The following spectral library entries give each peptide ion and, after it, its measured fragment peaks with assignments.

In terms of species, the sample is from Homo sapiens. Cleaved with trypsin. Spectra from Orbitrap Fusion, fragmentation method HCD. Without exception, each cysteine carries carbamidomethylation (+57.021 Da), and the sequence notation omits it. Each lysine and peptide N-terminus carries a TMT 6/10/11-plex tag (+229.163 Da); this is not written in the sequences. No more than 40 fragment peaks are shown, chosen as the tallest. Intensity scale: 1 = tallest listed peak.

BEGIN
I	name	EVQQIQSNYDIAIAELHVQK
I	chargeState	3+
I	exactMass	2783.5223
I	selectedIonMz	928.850
m/z	Relative intensity	label
120.081	0.189
133.043	0.108
136.076	0.274	imm Y
157.134	0.073
175.119	0.251
183.149	0.138
199.107	0.079
211.144	0.179
226.270	0.344
227.102	0.128
230.170	1.000	cleaved tag
248.180	0.472
331.216	0.072	a1
359.211	0.147	b1
376.275	0.407	y1
458.281	0.116	b2
487.306	0.091	y2-NH3
504.333	0.350	y2
505.330	0.106
586.342	0.169	b3
587.332	0.093
603.405	0.321	y3
659.426	0.137
660.345	0.102
714.397	0.343	b4
740.460	0.270	y4
798.421	0.077
815.466	0.092
827.486	0.354	b5
853.556	0.077	y5
910.464	0.077
955.541	0.198	b6
956.527	0.096
982.564	0.076
1053.609	0.133	y7
1156.599	0.105	b8
1166.704	0.081	y8
1282.667	0.090
1434.717	0.138	b10
1435.696	0.080
END
Certainty: firm

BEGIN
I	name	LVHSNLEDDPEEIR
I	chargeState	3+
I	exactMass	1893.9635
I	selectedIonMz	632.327
m/z	Relative intensity	label
132.076	0.091
133.042	0.250
175.118	0.098	y1
230.169	0.374	cleaved tag
288.202	0.114	y2
290.194	0.176	b3(2+)
324.704	0.080	b4-H2O(2+)
333.709	0.107	b4(2+)
343.253	0.129	b1
376.275	0.169
381.725	0.111	b5-H2O(2+)
390.731	0.152	b5(2+)
409.261	0.072
433.296	1.000
442.321	0.299	b2
466.283	0.285
501.820	0.132
515.817	0.224
532.364	0.388
572.838	0.543
594.361	0.082
603.400	0.197
608.357	0.408
608.858	0.416
636.873	0.087
637.371	0.090
643.338	0.443	y5
645.379	0.075
649.874	0.135
650.374	0.209
658.881	0.258
659.382	0.339
690.432	0.497
714.896	0.134
723.401	0.234
723.902	0.372
780.427	0.188
780.925	0.313
815.437	0.133
846.938	0.089
END
Certainty: firm

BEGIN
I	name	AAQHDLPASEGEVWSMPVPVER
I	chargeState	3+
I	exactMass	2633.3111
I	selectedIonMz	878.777
m/z	Relative intensity	label
136.075	0.086
159.091	0.116	imm W
169.096	0.080	PA internal
169.133	0.111	PV-CO internal
175.118	0.192	y1
197.128	0.075	PV internal
226.270	0.130
230.170	0.130	cleaved tag
248.181	0.057
253.092	0.081	HD internal
256.130	0.081	PAS internal
319.184	0.102	b4(2+)
340.705	0.084
372.241	0.094	b2
376.196	0.062
376.697	1.000	b5(2+)
419.242	0.088
433.239	0.388	b6(2+)
442.191	0.062	PASEG internal
481.768	0.135	b7(2+)
483.254	0.190	y4-NH3
500.293	0.493
517.285	0.080	b8(2+)
571.238	0.090	PASEGE internal
574.374	0.106
637.360	0.081	b4
653.830	0.124	b11(2+)
696.402	0.445	y6
718.352	0.169	b12(2+)
752.387	0.653	b5
827.439	0.106	y7
837.471	0.084	a6
865.471	0.482	b6
914.475	0.294	y8
1100.550	0.361	y9
1199.621	0.145	y10
1385.683	0.123	y12
1386.663	0.065
1601.749	0.063	y14
1769.849	0.079	y16
END
Certainty: firm

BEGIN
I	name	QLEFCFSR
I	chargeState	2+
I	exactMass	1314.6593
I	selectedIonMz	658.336
m/z	Relative intensity	label
120.080	0.691	imm F
133.043	0.255	imm C(cam)
136.075	0.188
158.092	0.231	y1-NH3
159.091	0.068
165.102	0.078
175.118	0.535	y1
175.156	0.079
188.159	0.106
226.265	0.199
230.169	1.000	cleaved tag
245.125	0.128	y2-NH3
248.179	0.173
272.172	0.074
308.106	0.116	FC internal
330.232	0.177	a1
343.253	0.082
358.228	0.362	b1
376.275	0.230
392.191	0.077	y3-NH3
431.241	0.064
471.311	0.157	b2
550.843	0.133
572.355	0.065	a3
600.352	0.453	b3
607.380	0.098
716.315	0.173	y5
747.419	0.274	b4
816.445	0.107
845.364	0.110	y6
879.458	0.096	a5
907.452	0.191	b5
958.438	0.196	y7
1086.502	0.118
1140.527	0.076
1141.518	0.108
1157.523	0.154
1158.538	0.497
1160.553	0.328
1161.546	0.364
END
Certainty: firm

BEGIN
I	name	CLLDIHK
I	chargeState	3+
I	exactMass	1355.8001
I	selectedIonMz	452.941
m/z	Relative intensity	label
120.080	0.140
136.075	0.078
156.076	0.079
166.061	0.094
175.119	0.052
201.123	0.031
223.155	0.038	IH-CO internal
226.258	0.029
230.170	0.543	cleaved tag
234.123	0.030
234.168	0.043
238.148	0.035
248.179	0.069
251.149	0.064	IH internal
256.670	0.027
257.171	1.000	y2(2+)
313.713	0.083	y3(2+)
343.254	0.032
362.207	0.058	a1
375.273	0.031
376.275	0.975	y1
386.260	0.028
390.200	0.350	b1
421.762	0.041
475.282	0.077
489.361	0.028
490.321	0.027
503.284	0.347	b2
504.280	0.074
513.334	0.373	y2
529.318	0.054
588.376	0.025	a3
616.369	0.116	b3
626.419	0.046	y3
633.399	0.024
659.410	0.032
730.387	0.039
731.395	0.911	b4
741.445	0.042	y4
844.481	0.051	b5
END
Certainty: firm

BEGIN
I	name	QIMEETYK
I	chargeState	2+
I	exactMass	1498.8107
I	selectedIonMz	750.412
m/z	Relative intensity	label
136.076	0.080	imm Y
173.150	0.075
175.119	0.160
175.156	0.083
186.153	0.053
188.160	0.082
226.270	0.188
229.166	0.052
230.170	1.000	cleaved tag
248.180	0.143
330.232	0.150	a1
358.228	0.449	b1
376.274	0.335	y1
443.318	0.070	a2
471.312	0.177	b2
472.309	0.058
522.279	0.072
539.338	0.102	y2
560.357	0.241
573.264	0.055
602.356	0.119	b3
610.307	0.075
620.359	0.071
640.391	0.112	y3
722.391	0.052
731.398	0.108	b4
735.391	0.061
769.420	0.100	y4
860.439	0.146	b5
898.476	0.065	y5
938.469	0.089
939.473	0.143
961.476	0.064	b6
1029.514	0.144	y6
1142.581	0.125	y7
1270.657	0.055
1324.671	0.056
1325.672	0.073
1341.670	0.224
1342.679	0.308
END
Certainty: firm